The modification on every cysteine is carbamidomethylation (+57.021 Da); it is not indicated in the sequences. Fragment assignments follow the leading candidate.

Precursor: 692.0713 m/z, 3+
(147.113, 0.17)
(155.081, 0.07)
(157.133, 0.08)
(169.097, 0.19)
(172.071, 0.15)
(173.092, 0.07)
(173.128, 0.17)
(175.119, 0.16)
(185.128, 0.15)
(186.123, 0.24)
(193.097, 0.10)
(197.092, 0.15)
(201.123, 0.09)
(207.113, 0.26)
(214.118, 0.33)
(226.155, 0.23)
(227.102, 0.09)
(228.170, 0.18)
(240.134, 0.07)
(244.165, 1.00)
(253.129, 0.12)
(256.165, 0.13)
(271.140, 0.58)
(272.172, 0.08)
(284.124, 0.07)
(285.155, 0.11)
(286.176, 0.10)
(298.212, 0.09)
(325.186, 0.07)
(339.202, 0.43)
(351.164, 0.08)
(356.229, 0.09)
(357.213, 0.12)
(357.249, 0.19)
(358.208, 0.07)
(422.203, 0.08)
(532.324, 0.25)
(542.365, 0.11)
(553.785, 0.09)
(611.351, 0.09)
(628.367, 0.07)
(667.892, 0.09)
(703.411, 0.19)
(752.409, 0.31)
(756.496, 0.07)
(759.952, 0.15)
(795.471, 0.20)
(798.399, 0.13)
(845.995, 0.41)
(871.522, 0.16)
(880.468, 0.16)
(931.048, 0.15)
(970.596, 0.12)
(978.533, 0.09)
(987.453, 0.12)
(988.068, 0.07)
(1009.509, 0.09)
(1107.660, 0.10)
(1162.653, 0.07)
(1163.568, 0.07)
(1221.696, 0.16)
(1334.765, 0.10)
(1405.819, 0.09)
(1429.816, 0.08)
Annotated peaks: {"y1": 147.113, "internal TA-18": 155.081, "internal AL-28": 157.133, "internal NG": 172.071, "internal TA": 173.092, "internal AL": 185.128, "a2": 186.123, "b2-17": 197.092, "b2": 214.118, "y2-18": 226.155, "y2": 244.165, "b3-18": 253.129, "internal ALA": 256.165, "b3": 271.140, "internal NGL": 285.155, "internal LTA": 286.176, "internal LAI": 298.212, "internal TALA": 357.213, "y3": 357.249, "y5": 542.365, "y11(2+)": 611.351, "y12(2+)": 667.892, "y13(2+)": 703.411, "y7": 756.496, "y14(2+)": 759.952, "y15(2+)": 795.471, "y16(2+)": 845.995, "y8": 871.522, "y18(2+)": 931.048, "y9": 970.596, "y19(2+)": 988.068, "y10": 1107.660, "y11": 1221.696, "y13": 1405.819}
Best hit: VNGLTALAINHVDTIGKLPK [very strong]
Calculated mass: 2073.1946 Da
Precursor error: -1.2 ppm
Bond coverage: 17 of 19
Protein: Adenylosuccinate synthetase (purA, A3DK09)
Organism: Acetivibrio thermocellus
Observed mass: 2073.192 Da
Another precursor seems to contribute: GYGPEQGYPFLR (2+), giving y1 175.119, y4 532.324, y6 752.409, y7 880.468, y8 1009.509

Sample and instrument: Experimental condition: organism: SEM1b microbial consortium (Ruminiclostridium thermocellum, Coprothermobacter proteolyticus, Methanothermobacter thermautotrophicus and others); material: cells from culture; medium: spruce cellulose medium; time: 13 h. Proteolysis: trypsin. The instrument was Q Exactive, and the fragmentation method was HCD.